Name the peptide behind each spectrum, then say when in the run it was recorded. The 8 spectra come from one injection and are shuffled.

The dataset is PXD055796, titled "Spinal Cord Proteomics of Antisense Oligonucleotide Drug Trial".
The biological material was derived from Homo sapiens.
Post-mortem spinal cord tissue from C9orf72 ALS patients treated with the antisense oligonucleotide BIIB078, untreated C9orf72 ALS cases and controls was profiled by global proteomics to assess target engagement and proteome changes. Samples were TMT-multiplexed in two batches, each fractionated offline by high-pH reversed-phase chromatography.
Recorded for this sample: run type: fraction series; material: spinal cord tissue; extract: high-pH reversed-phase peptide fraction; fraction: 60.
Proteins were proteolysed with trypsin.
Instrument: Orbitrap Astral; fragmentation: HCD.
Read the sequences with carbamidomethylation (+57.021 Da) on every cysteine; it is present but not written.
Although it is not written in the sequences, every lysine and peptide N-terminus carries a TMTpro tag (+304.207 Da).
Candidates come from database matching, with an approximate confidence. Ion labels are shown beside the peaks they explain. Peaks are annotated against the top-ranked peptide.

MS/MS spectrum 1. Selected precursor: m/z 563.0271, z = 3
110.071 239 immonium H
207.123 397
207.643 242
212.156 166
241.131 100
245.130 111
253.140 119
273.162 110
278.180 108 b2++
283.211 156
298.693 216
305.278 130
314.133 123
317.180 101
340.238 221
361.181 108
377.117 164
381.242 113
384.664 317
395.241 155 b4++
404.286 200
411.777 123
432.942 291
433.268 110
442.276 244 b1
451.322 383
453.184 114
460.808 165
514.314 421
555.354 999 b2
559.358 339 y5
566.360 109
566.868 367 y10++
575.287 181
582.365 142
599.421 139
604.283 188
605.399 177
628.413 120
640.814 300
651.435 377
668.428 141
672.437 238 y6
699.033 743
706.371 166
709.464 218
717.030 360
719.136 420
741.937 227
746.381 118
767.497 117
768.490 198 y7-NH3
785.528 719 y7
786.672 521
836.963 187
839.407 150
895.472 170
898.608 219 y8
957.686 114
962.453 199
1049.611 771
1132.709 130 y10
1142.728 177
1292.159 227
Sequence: HLPHILLGTLLR, 0.99
Recorded at 9.4 min

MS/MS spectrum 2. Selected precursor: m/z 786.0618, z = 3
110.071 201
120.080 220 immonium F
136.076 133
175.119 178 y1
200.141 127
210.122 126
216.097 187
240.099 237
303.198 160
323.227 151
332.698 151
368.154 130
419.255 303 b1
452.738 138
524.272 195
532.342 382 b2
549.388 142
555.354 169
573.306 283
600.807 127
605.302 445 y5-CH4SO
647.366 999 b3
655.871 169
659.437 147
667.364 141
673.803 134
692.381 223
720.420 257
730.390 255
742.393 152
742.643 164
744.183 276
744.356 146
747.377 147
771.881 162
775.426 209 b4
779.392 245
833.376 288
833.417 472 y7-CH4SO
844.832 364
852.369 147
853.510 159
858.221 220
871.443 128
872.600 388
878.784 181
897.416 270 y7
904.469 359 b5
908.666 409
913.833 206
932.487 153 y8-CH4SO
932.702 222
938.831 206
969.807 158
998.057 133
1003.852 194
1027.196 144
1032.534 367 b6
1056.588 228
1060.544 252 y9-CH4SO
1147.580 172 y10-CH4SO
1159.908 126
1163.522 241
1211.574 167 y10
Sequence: NLDQEQLSQVLDAM(+15.99)FER, 0.99
Recorded at 11.7 min

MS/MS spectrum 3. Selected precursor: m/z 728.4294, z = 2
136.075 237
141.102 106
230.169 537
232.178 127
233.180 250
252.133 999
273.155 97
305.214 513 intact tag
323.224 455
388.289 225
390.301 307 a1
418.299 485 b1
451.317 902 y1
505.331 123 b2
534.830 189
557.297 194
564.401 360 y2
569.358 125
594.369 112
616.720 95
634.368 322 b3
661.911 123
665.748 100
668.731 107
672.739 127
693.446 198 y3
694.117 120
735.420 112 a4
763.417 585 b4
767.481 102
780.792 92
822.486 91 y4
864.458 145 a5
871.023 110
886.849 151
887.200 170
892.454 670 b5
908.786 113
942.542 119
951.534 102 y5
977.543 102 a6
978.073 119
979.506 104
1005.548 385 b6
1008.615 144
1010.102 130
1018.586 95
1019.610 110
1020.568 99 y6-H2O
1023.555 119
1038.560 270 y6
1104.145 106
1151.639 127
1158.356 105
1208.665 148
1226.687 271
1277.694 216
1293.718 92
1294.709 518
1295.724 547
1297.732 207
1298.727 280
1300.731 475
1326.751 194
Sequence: LSEEELK, 0.85 or ISEEEIK, 0.10
Mass alone cannot separate the I and L versions.
Recorded at 5.1 min

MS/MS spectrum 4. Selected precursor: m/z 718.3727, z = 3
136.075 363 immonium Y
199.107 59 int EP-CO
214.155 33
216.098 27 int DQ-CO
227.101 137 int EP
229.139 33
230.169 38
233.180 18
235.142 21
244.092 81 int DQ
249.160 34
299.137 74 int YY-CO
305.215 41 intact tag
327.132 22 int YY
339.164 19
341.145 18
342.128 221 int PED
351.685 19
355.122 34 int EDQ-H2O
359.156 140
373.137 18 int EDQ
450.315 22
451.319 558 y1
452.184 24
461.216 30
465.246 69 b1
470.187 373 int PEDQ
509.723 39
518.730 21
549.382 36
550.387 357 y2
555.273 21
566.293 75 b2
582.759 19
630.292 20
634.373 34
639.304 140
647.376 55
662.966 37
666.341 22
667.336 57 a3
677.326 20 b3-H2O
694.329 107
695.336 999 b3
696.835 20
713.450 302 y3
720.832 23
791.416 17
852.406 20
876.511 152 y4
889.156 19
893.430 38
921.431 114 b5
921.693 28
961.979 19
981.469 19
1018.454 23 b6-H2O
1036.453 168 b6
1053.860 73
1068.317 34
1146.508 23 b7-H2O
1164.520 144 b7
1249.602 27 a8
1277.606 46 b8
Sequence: CTEPEDQLYYVK, 0.99
Recorded at 7.1 min

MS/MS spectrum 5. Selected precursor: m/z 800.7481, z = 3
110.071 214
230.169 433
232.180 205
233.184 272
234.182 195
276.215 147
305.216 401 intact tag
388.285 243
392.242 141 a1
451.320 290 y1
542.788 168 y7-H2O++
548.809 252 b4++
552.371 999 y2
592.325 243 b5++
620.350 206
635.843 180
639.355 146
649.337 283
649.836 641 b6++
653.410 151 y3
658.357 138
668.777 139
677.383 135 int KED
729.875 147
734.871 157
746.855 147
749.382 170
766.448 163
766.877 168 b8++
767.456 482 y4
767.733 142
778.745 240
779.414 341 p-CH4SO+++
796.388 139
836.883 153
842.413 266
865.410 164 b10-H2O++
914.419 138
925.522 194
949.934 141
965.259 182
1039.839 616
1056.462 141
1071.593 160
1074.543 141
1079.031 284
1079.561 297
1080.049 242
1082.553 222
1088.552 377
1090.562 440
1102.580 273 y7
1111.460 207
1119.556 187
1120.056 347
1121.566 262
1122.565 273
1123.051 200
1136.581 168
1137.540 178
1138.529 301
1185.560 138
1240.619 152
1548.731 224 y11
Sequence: DKEDSDSM(+15.99)TNTTK, 0.99
Recorded at 1.7 min

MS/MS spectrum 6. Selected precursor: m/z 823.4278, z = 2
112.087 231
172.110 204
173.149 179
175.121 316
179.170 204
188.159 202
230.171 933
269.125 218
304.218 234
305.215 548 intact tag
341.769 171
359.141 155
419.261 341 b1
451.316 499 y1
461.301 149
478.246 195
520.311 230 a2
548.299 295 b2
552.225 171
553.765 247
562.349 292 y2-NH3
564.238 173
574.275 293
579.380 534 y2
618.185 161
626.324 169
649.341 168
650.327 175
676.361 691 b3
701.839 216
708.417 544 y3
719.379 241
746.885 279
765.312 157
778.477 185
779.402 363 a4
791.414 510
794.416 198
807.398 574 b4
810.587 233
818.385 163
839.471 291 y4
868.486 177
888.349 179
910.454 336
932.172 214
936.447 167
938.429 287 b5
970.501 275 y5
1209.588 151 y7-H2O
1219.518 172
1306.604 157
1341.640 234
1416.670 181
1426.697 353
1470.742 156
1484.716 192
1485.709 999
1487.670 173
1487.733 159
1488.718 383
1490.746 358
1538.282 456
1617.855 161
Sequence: NEQMMEQK, 0.99
Recorded at 2.5 min

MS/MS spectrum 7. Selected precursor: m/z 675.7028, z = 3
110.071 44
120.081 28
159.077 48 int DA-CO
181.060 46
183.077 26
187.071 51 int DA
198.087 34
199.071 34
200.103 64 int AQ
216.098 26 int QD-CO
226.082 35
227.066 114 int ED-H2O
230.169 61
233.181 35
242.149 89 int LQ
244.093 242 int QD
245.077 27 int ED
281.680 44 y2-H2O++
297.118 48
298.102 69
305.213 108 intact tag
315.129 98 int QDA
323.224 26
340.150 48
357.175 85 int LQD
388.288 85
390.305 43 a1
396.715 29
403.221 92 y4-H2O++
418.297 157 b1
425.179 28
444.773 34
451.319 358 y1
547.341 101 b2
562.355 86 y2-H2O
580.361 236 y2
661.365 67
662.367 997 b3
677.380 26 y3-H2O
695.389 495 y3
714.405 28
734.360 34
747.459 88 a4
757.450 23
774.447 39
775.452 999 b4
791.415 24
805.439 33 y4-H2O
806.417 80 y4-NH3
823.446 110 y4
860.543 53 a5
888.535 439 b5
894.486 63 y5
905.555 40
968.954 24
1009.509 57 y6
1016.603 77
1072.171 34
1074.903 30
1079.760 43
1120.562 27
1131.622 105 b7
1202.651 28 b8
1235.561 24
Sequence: LEDLLQDAQDEK, 0.99
Recorded at 11.5 min

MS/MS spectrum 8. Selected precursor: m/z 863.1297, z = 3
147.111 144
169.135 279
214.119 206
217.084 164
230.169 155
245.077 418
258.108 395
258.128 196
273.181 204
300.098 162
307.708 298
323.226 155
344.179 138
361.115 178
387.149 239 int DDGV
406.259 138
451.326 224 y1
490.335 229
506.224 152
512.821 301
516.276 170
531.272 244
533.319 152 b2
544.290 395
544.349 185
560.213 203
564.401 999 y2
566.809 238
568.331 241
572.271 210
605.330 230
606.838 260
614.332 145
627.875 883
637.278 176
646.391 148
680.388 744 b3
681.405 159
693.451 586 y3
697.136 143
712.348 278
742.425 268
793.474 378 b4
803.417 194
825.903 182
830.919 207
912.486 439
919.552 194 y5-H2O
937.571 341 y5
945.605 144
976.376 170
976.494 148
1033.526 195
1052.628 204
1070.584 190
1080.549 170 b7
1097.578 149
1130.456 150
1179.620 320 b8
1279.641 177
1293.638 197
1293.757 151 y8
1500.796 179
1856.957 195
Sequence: DIFLDDGVDEQVLMELK, 0.99
Recorded at 15.4 min